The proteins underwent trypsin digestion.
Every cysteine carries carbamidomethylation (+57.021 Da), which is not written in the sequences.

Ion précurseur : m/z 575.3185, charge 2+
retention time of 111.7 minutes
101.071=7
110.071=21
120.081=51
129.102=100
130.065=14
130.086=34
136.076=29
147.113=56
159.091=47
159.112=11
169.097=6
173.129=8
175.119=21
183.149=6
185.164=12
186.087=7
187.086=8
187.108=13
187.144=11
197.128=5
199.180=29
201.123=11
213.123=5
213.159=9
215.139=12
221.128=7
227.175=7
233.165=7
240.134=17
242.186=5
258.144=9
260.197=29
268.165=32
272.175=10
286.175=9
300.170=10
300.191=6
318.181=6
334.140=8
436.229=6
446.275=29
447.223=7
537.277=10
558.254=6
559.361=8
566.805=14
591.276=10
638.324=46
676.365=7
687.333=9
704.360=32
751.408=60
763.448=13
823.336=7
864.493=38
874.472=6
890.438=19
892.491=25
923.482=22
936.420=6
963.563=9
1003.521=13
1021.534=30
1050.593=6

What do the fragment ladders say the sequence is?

The precursor is at m/z 575.3185, its charge is 2+, and its neutral mass is 1148.622 Da.

Reading from the C-terminal end, the y series starts at water plus a proton (19.018):
y1 147.113: +128.095 = K
y2 260.197: +113.084 = L/I
y3 446.275: +186.078 = W
y4 559.361: +113.086 = L/I
y6 763.448: +204.087 = possibly F + G
y7 892.491: +129.043 = E
y8 1021.534: +129.043 = E
Remainder from the last y ion to MH+: 128.10 = K

b ions, from the N-terminus, starting at a proton (1.007):
b2 258.144: +257.137 = possibly E + K, or R + T
b? 591.276: +333.132 = possibly F + W, or M(+15.99) + W
b? 704.360: +113.084 = L/I
b? 890.438: +186.078 = W
b? 1003.521: +113.083 = L/I
Going from the last b ion to the whole peptide (MH+ minus water): 128.10 = K

Result: KEE[204.087]LWLK, incomplete where a mass is shown. L is written for L/I.

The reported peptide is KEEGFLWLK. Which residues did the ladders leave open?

GF accounts for the 204.087 gap (calc. 204.090).
Total: 1148.623 Da calculated, 1148.622 Da from the precursor.

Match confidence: 0.99
Ions assigned: 120.081: Imm-F; 129.102: y1-H2O; 130.086: y1-NH3; 147.113: y1; 159.091: Imm-W; 240.134: b2-H2O; 242.186: y2-H2O; 258.144: b2; 260.197: y2; 318.181: internal GFL; 334.140: internal EGF; 446.275: y3; 447.223: internal EGFL; 559.361: y4; 566.805: prec-NH3^2; 591.276: b5; 676.365: a6; 687.333: b6-NH3; 704.360: b6; 763.448: y6; 874.472: y7-H2O; 890.438: b7; 892.491: y7; 1003.521: b8; 1021.534: y8